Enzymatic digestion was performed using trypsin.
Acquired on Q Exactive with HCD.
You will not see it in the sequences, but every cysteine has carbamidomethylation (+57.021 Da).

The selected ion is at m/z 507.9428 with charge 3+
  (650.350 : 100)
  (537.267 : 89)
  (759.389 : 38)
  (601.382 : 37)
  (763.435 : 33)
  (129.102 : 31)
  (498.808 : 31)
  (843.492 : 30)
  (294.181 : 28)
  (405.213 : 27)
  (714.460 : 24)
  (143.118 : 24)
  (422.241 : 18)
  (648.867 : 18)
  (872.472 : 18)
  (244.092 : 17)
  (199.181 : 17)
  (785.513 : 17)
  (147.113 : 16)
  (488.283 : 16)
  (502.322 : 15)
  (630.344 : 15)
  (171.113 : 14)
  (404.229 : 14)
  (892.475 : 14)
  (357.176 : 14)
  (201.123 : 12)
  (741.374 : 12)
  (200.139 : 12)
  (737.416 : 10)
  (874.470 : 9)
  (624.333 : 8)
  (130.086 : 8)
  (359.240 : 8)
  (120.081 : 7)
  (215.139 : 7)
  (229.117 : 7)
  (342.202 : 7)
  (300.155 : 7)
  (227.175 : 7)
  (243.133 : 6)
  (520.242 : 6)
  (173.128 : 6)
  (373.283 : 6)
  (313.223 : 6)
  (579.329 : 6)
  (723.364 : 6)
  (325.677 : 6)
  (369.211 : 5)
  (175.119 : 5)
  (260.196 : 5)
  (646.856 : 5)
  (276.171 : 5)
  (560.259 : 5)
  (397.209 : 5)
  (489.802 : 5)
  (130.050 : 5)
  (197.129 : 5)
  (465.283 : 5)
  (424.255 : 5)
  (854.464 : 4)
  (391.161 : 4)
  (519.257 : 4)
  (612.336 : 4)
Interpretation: AKLSTEELLDQFK 99%
Molecular formula: C68H112N16O23
Error: -1.3 ppm
Bonds covered: 9 of 12
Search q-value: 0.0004
Order not fixed by the main ion series: A1-K2, S4-E6
Assigned peaks: imm. F 120.081, y1-H2O 129.102, y1-NH3 130.086, y1 147.113, int LS-CO 173.128, int LL-CO 199.181, b2 200.139, int LS 201.123, int EL-CO 215.139, int LL 227.175, int LD 229.117, int EL 243.133, int DQ 244.092, y2-H2O 276.171, y2 294.181, b3 313.223, y5²⁺ 325.677, int LLD 342.202, int LDQ 357.176, int DQF 391.161, y3-H2O 404.229, y3-NH3 405.213, y3 422.241, y4-H2O 519.257, y4-NH3 520.242, y4 537.267, b6-H2O 612.336, b6 630.344, y5 650.350, b7-H2O 741.374, b7 759.389, y6 763.435, b8-H2O 854.464, b8 872.472, y7-H2O 874.470, y7 892.475